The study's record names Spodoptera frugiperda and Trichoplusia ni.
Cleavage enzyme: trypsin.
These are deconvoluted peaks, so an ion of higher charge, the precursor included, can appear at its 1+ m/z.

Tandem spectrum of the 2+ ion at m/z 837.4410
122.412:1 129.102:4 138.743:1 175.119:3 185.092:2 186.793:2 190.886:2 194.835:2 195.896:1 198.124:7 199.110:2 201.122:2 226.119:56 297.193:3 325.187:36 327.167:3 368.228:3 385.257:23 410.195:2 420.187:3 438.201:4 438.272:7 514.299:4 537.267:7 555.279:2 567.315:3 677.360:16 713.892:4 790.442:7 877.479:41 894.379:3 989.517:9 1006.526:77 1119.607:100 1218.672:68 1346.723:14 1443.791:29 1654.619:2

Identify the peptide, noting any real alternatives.
ETPQVIESIYEPLR (99%)

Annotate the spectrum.
175.119 = y1, 198.124 = internal PQ-CO, 199.110 = internal TP, 201.122 = internal SI, 226.119 = internal PQ, 325.187 = internal PQV, 327.167 = internal TPQ, 368.228 = y3-NH3, 385.257 = y3, 438.201 = b4-H2O, 438.272 = internal PQVI, 514.299 = y4, 537.267 = b5-H2O, 555.279 = b5, 567.315 = internal PQVIE, 677.360 = y5, 713.892 = y12-NH3++, 790.442 = y6, 877.479 = y7, 1006.526 = y8, 1119.607 = y9, 1218.672 = y10, 1346.723 = y11, 1443.791 = y12